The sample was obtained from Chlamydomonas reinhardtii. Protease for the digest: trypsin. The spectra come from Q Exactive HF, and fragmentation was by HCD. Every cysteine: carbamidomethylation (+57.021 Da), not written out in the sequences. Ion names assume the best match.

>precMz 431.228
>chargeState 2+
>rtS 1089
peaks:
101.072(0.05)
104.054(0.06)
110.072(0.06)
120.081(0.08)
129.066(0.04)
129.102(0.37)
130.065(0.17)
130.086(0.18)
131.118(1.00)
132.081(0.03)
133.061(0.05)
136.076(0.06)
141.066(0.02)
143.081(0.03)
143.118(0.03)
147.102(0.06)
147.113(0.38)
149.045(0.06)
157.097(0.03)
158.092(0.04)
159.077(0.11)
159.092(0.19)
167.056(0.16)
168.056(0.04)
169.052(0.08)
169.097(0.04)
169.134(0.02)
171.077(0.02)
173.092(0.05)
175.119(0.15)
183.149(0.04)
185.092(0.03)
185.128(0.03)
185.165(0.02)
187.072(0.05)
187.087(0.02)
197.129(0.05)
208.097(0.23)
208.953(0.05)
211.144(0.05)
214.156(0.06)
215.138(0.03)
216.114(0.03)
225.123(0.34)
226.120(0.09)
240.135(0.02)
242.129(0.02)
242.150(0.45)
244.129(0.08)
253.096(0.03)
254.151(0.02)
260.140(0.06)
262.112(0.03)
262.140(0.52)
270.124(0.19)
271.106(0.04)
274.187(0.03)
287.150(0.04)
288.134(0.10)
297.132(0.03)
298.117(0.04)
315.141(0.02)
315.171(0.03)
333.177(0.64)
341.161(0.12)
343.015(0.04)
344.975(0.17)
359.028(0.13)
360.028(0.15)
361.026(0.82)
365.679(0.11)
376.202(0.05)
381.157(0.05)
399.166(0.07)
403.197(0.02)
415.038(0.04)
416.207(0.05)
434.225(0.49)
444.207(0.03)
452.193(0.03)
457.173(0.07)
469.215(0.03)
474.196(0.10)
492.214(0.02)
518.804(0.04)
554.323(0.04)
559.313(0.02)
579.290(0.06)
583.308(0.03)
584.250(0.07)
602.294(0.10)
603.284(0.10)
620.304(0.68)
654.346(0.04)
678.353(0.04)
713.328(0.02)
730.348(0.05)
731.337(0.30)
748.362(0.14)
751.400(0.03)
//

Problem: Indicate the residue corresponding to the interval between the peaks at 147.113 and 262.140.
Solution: The observed gap, 115.027, agrees with the residue mass of aspartate (D), 115.027.

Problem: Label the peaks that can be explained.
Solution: 147.113 [y1], 262.140 [y2], 333.177 [y3], 434.225 [y4], 620.304 [y5], 748.362 [y6], 242.150 [b2], 129.102 [y1-18], 130.086 [y1-17], 244.129 [y2-18], 602.294 [y5-18], 730.348 [y6-18], 731.337 [y6-17], 365.679 [y6-18^2], 225.123 [b2-17], 214.156 [a2], 159.077 [int. AD-28], 173.092 [int. TA], 187.072 [int. AD], 260.140 [int. WT-28], 270.124 [int. WT-18], 288.134 [int. WT], 474.196 [int. WTAD], 101.072 [Q immonium], 159.092 [W immonium]

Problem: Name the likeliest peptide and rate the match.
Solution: {"LQWTADK": "99%"}